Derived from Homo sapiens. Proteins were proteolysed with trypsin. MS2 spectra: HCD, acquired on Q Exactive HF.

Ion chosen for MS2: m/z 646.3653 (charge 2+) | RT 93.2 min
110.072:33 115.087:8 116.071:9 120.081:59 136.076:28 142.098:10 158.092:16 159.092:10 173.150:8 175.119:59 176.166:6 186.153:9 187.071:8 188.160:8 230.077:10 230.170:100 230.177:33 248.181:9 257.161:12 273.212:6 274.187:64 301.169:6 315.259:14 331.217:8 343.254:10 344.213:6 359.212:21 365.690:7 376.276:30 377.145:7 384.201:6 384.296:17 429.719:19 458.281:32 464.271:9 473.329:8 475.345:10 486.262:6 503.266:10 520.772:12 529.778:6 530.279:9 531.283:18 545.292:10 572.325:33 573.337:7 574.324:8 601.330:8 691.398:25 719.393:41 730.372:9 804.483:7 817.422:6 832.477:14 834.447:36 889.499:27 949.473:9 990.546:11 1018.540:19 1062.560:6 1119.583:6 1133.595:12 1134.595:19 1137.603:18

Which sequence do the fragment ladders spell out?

The 2+ precursor ion, m/z 646.3653, has neutral mass 1290.716 Da.

y series from the C-terminal end, starting value H2O + H+ (19.018):
y1 175.119: +156.101 = R
y2 274.187: +99.068 = V
y 573.337: +299.150 = a gap, perhaps L/I + W
y 834.447: +261.110 = a gap, perhaps F + N
y 949.473: +115.026 = D
From the last y ion up to MH+: 342.25 = L/I with the terminal +229.16

Reading the b ions from the N-terminus, with a proton (1.007) as the start:
b1 343.254: +342.247 = L/I with the terminal +229.16
b2 458.281: +115.027 = D
b3 572.325: +114.044 = N
b4 719.393: +147.068 = F
b5 832.477: +113.084 = L/I
b6 889.499: +57.022 = G
b7 1018.540: +129.041 = E
Gap from the last b ion to MH+ - H2O: 255.17 = a gap, perhaps R + V

The matched sequence, (tmt)-LDNFLGEVR, has a theoretical mass of 1290.713 Da. The masses do not tell L from I, so that choice is not read from the ladders.

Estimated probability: 99%
Assignments:
m/z 175.119: y1
m/z 274.187: y2
m/z 573.337: y5
m/z 834.447: y7
m/z 949.473: y8
m/z 343.254: b1
m/z 458.281: b2
m/z 572.325: b3
m/z 719.393: b4
m/z 832.477: b5
m/z 889.499: b6
m/z 1018.540: b7
m/z 158.092: y1-NH3
m/z 257.161: y2-NH3
m/z 817.422: y7-NH3
m/z 315.259: a1
m/z 691.398: a4
m/z 804.483: a5
m/z 990.546: a7
m/z 187.071: internal GE
m/z 230.077: internal DN
m/z 377.145: internal DNF
m/z 120.081: Imm-F
m/z 230.170: intact tag